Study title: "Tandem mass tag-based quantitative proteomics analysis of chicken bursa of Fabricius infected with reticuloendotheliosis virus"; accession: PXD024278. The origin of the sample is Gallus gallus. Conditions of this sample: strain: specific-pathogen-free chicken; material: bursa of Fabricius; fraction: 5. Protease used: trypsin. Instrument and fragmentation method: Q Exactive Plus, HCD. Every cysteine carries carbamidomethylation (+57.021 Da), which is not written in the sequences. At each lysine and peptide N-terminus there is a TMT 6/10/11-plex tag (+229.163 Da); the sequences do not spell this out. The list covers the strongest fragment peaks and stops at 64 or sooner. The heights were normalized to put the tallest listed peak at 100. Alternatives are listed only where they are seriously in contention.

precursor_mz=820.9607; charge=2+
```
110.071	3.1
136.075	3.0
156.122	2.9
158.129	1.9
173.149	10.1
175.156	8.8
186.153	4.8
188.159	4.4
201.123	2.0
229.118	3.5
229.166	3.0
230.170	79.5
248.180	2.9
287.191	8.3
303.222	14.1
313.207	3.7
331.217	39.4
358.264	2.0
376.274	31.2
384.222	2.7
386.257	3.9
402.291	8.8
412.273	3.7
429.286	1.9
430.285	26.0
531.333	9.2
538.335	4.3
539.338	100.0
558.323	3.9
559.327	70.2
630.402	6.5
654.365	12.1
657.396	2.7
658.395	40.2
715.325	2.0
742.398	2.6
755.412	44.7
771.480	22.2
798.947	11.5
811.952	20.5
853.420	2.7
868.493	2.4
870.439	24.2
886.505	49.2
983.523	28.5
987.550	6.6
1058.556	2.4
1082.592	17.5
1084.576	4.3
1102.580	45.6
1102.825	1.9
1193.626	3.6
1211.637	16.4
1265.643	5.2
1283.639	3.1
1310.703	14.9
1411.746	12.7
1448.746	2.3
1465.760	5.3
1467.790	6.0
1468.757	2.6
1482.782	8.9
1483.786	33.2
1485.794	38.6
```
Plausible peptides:
#1 TVEVLDTDYK, very strong
Mods: only the fixed ones; Precursor error: -0.4 ppm; Matched intensity: 79%; Backbone bonds with an ion: 9 of 9; From protein: Extracellular fatty acid-binding protein (EXFABP, P21760)
Fragment assignments: 539.338: y2 | 230.170: cleaved tag | 559.327: b3 | 886.505: b6 | 1102.580: b8 | 755.412: y4 | 658.395: b4 | 331.217: b1 | 376.274: y1 | 983.523: y6 | 430.285: b2 | 870.439: y5 | 771.480: b5 | 811.952: p-H2O^2+ | 1082.592: y7 | 1211.637: y8 | 1310.703: y9 | 303.222: a1 | 654.365: y3 | 531.333: a3 | 402.291: a2 | 987.550: b7 | 630.402: a4 | 1265.643: b9 | 1084.576: b8-H2O | 412.273: b2-H2O | 1193.626: y8-H2O | 229.118: int VE | 136.075: Imm-Y | 853.420: y5-NH3 | 868.493: b6-H2O | 201.123: int VE-CO | 358.264: y1-H2O